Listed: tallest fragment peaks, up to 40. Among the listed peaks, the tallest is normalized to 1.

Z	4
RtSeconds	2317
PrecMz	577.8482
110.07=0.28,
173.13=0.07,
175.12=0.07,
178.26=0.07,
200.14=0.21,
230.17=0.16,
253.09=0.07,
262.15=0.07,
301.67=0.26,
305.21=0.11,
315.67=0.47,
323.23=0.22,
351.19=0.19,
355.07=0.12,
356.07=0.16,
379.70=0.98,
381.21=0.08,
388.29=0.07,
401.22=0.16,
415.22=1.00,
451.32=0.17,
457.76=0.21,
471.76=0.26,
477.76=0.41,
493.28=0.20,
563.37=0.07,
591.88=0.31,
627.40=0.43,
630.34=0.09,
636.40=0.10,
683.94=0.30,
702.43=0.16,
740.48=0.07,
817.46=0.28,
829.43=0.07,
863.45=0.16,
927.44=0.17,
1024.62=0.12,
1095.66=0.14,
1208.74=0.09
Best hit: [TMTpro]-MGHAGAIIAGGK[TMTpro]GGAK[TMTpro]
Conf.: confident, 99%
Other candidates: none found
Explained intensity: 59%; Species: Mus musculus
Ions assigned: 451.32 -> y1 +K[TMTpro] | 636.40 -> y4 +GGA | 563.37 -> y6 2+ +GK[TMTpro] | 591.88 -> y7 2+ +G | 627.40 -> y8 2+ +A | 683.94 -> y9 2+ +I | 740.48 -> y10 2+ +I | 493.28 -> b2 +[TMTpro]-MG | 630.34 -> b3 +H | 315.67 -> b3 2+ | 351.19 -> b4 2+ +A | 379.70 -> b5 2+ +G | 829.43 -> b6 +A | 415.22 -> b6 2+ | 471.76 -> b7 2+ +I | 110.07 -> imm. H | 305.21 -> intact tag

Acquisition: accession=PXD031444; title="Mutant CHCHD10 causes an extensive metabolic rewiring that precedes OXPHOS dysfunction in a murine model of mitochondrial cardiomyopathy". The sample comes from Mus musculus. Experimental condition: material: heart. The sample was digested using trypsin. MS2 spectra: HCD, acquired on Orbitrap Fusion Lumos.